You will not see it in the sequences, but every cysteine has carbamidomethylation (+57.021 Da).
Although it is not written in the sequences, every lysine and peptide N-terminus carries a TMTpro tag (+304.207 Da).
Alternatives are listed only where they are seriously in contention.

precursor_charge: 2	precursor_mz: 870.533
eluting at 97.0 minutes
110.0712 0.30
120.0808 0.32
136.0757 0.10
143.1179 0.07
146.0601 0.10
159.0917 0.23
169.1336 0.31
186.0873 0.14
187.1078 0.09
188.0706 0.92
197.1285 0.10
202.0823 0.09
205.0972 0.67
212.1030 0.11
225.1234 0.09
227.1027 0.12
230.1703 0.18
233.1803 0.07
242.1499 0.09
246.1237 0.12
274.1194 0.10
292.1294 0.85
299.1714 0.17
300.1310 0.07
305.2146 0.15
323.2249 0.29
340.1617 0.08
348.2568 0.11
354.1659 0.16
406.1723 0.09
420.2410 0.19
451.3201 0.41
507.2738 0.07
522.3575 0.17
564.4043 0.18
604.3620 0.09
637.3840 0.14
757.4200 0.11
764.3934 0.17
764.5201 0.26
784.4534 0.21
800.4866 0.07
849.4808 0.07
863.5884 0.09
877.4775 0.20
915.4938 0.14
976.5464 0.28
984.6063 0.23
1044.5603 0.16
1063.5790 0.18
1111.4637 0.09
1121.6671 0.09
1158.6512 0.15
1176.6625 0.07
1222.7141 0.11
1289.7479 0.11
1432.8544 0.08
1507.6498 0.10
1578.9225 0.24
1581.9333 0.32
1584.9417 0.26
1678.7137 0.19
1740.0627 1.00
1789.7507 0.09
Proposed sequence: GLECLVSILK
P(correct): 99%
Also possible: n/a
Theoretical neutral mass: 1739.0512 Da
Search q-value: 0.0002
Residues whose order the peaks leave open: G1-E3
Peaks accounted for:
110.0712 0.30 ?
120.0808 0.32 ?
136.0757 0.10 ?
143.1179 0.07 ?
146.0601 0.10 ?
159.0917 0.23 ?
169.1336 0.31 ?
186.0873 0.14 ?
187.1078 0.09 ?
188.0706 0.92 ?
197.1285 0.10 ?
202.0823 0.09 ?
205.0972 0.67 ?
212.1030 0.11 ?
225.1234 0.09 ?
227.1027 0.12 ?
230.1703 0.18 ?
233.1803 0.07 ?
242.1499 0.09 ?
246.1237 0.12 ?
274.1194 0.10 ?
292.1294 0.85 ?
299.1714 0.17 ?
300.1310 0.07 ?
305.2146 0.15 intact tag
323.2249 0.29 ?
340.1617 0.08 ?
348.2568 0.11 ?
354.1659 0.16 ?
406.1723 0.09 ?
420.2410 0.19 ?
451.3201 0.41 y_1
507.2738 0.07 ?
522.3575 0.17 ?
564.4043 0.18 y_2
604.3620 0.09 b_3
637.3840 0.14 ?
757.4200 0.11 ?
764.3934 0.17 b_4
764.5201 0.26 y_4
784.4534 0.21 ?
800.4866 0.07 ?
849.4808 0.07 a_5
863.5884 0.09 y_5
877.4775 0.20 b_5
915.4938 0.14 ?
976.5464 0.28 b_6
984.6063 0.23 ?
1044.5603 0.16 ?
1063.5790 0.18 b_7
1111.4637 0.09 ?
1121.6671 0.09 ?
1158.6512 0.15 b_8-H2O
1176.6625 0.07 b_8
1222.7141 0.11 ?
1289.7479 0.11 b_9
1432.8544 0.08 ?
1507.6498 0.10 ?
1578.9225 0.24 ?
1581.9333 0.32 ?
1584.9417 0.26 ?
1678.7137 0.19 ?
1740.0627 1.00 precursor
1789.7507 0.09 ?

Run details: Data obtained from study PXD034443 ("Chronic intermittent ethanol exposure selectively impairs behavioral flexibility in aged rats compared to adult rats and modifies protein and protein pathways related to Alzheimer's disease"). The sample was sourced from Rattus norvegicus. Recorded for this sample: material: hippocampus; time: young adult (8 weeks old at start); tmt mix: ethanol gavage and water gavage rats; fraction: 21. Proteins were digested with trypsin. Spectra from Q Exactive HF.